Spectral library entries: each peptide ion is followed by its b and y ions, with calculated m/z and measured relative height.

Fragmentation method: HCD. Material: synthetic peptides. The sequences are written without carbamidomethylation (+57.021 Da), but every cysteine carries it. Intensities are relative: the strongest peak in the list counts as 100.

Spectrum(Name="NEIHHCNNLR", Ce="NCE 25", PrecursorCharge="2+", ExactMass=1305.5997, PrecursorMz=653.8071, peaks=[(175.119, 19, "y1"), (244.093, 39, "b2"), (288.203, 4, "y2"), (357.177, 19, "b3"), (402.246, 4, "y3"), (407.193, 15, "y6++"), (475.722, 92, "y7++"), (494.236, 45, "b4"), (510.209, 4, "b8++"), (516.289, 9, "y4"), (532.264, 82, "y8++"), (596.786, 14, "y9++"), (631.295, 23, "b5"), (676.320, 48, "y5"), (791.325, 6, "b6"), (813.378, 100, "y6"), (950.437, 62, "y7"), (1063.521, 10, "y8"), (1132.495, 7, "b9")])

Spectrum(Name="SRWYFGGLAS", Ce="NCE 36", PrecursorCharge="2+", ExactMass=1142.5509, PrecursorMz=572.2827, peaks=[(106.050, 14, "y1"), (177.087, 19, "y2"), (244.140, 5, "b2"), (427.701, 1, "b7++"), (430.220, 3, "b3"), (593.283, 6, "b4"), (740.352, 6, "b5"), (797.373, 6, "b6"), (854.394, 100, "b7"), (967.478, 32, "b8"), (1038.516, 3, "b9")])

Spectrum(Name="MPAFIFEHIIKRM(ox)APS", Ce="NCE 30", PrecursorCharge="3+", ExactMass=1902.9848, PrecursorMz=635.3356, peaks=[(106.050, 3, "y1"), (203.103, 33, "y2"), (229.101, 13, "b2"), (274.140, 1, "y3"), (300.138, 23, "b3"), (409.731, 2, "y7++"), (447.206, 7, "b4"), (466.273, 5, "y8++"), (487.234, 7, "b8++"), (534.803, 13, "y9++"), (543.776, 2, "b9++"), (560.290, 2, "b5"), (577.276, 8, "y5"), (599.324, 8, "y10++"), (600.318, 3, "b10++"), (672.858, 34, "y11++"), (705.371, 14, "y6"), (707.359, 1, "b6"), (729.400, 38, "y12++"), (802.935, 72, "y13++"), (818.455, 17, "y7"), (836.401, 3, "b7"), (838.453, 98, "y14++"), (851.452, 2, "b14++"), (886.979, 100, "y15++"), (931.539, 7, "y8"), (1068.598, 7, "y9"), (1197.641, 2, "y10"), (1344.709, 1, "y11")])

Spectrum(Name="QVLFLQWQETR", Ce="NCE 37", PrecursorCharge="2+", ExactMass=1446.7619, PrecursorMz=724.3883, peaks=[(175.119, 32, "y1"), (228.134, 63, "b2"), (276.167, 62, "y2"), (341.218, 32, "b3"), (405.209, 16, "y3"), (488.287, 5, "b4"), (533.268, 32, "y4"), (601.371, 2, "b5"), (719.347, 79, "y5"), (847.406, 77, "y6"), (960.490, 96, "y7"), (1107.558, 95, "y8"), (1220.642, 100, "y9"), (1319.711, 5, "y10")])

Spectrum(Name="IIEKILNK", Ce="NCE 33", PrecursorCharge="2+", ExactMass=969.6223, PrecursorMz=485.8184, peaks=[(147.113, 17, "y1"), (227.175, 31, "b2"), (261.156, 26, "y2"), (308.213, 2, "y5++"), (356.218, 6, "b3"), (372.734, 5, "y6++"), (374.240, 35, "y3"), (429.276, 30, "y7++"), (484.313, 28, "b4"), (487.324, 25, "y4"), (597.397, 18, "b5"), (615.419, 30, "y5"), (710.481, 4, "b6"), (744.461, 100, "y6"), (824.524, 2, "b7"), (857.545, 35, "y7")])

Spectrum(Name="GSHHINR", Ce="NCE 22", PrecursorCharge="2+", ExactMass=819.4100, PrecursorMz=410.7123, peaks=[(145.061, 1, "b2"), (175.119, 10, "y1"), (270.156, 13, "y4++"), (282.120, 27, "b3"), (289.162, 13, "y2"), (338.686, 100, "y5++"), (382.202, 19, "y6++"), (402.246, 26, "y3"), (419.179, 13, "b4"), (532.263, 6, "b5"), (539.305, 86, "y4"), (646.306, 5, "b6"), (676.364, 4, "y5")])

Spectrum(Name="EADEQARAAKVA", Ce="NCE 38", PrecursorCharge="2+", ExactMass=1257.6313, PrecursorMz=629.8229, peaks=[(189.123, 59, "y2"), (201.087, 45, "b2"), (316.114, 21, "b3"), (317.218, 17, "y3"), (585.299, 84, "b11++"), (615.394, 19, "y6"), (686.431, 23, "y7"), (800.353, 21, "b7"), (814.489, 39, "y8"), (942.428, 90, "b9"), (1058.559, 56, "y10"), (1070.522, 100, "b10")])

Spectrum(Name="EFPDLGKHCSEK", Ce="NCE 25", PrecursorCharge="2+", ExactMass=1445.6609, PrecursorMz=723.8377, peaks=[(147.113, 2, "y1"), (277.118, 6, "b2"), (363.187, 2, "y3"), (479.742, 9, "y8++"), (489.198, 1, "b4"), (523.218, 4, "y4"), (585.782, 100, "y10++"), (602.282, 3, "b5"), (650.785, 3, "b11++"), (659.304, 14, "b6"), (660.277, 9, "y5"), (788.372, 2, "y6"), (845.393, 10, "y7"), (958.477, 6, "y8"), (1073.504, 3, "y9"), (1170.557, 15, "y10"), (1300.563, 1, "b11")])

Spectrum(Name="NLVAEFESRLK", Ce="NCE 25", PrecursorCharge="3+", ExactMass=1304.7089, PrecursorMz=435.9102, peaks=[(147.113, 3, "y1"), (228.134, 17, "b2"), (252.169, 2, "y4++"), (327.203, 5, "b3"), (390.224, 17, "y6++"), (416.298, 2, "y3"), (454.745, 16, "y7++"), (490.264, 75, "y8++"), (503.330, 8, "y4"), (539.798, 100, "y9++"), (596.340, 9, "y10++"), (632.373, 6, "y5"), (779.441, 9, "y6"), (908.484, 5, "y7"), (979.521, 3, "y8")])

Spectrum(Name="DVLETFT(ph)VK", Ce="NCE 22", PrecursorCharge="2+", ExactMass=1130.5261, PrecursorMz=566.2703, peaks=[(147.113, 9, "y1"), (215.103, 66, "b2"), (328.187, 28, "b3"), (427.195, 10, "y3"), (457.229, 8, "b4"), (459.223, 42, "y7++"), (558.277, 6, "b5"), (574.264, 8, "y4"), (675.311, 40, "y5"), (804.354, 50, "y6"), (917.438, 100, "y7")])